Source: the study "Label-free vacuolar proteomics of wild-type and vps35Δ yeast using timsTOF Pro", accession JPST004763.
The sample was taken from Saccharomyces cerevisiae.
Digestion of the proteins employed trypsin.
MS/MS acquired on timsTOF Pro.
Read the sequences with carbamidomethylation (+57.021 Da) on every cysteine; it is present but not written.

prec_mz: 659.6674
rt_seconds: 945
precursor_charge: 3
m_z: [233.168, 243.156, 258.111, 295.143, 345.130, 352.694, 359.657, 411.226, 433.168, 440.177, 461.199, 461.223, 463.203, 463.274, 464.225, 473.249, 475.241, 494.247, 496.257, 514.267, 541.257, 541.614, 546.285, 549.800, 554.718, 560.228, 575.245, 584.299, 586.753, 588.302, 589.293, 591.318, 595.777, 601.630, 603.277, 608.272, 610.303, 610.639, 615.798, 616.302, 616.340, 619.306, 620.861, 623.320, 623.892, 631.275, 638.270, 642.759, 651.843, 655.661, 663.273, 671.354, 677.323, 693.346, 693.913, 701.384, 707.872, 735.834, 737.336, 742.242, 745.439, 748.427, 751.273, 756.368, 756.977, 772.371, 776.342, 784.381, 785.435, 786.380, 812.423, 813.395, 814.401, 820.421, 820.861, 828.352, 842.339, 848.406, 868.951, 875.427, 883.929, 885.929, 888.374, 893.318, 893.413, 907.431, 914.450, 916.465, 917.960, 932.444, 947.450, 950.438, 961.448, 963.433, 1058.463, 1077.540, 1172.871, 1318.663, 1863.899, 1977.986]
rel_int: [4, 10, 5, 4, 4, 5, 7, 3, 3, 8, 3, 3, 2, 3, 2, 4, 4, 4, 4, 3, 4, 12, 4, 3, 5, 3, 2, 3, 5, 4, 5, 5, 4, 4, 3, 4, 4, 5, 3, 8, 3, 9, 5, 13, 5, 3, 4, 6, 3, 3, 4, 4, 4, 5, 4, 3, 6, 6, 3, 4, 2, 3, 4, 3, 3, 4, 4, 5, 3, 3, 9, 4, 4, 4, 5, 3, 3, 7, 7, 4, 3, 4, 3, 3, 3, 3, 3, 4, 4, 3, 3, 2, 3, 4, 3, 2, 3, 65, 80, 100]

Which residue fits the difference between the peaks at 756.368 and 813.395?
Gap of 57.027 observed, consistent with residue mass 57.021 for glycine (G).

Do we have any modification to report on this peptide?
No modification to report.

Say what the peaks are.
y6+ at 619.306, y7+ at 756.368, y8+ at 813.395, y9+ at 914.450, y10++ at 514.267, y12++ at 623.320, y16++ at 848.406, y17++ at 883.929, y18+ at 1863.899, y18++ at 932.444, b4+ at 411.226, y14-H2O++ at 693.346, y17-NH3++ at 875.427, b18-NH3++ at 893.413, internal-PAEY at 461.199, y8+ M+1 at 814.401

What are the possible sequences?
#1 LPAEYGTAFITGHSNGSVR	very strong

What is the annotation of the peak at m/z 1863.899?
m/z 1863.899 = y18+; the last 18 residues (PAEYGTAFITGHSNGSVR), charge 1+.

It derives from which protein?
Lethal(2) giant larvae protein homolog SRO7 (SRO7, Q12038), residues 502 to 520.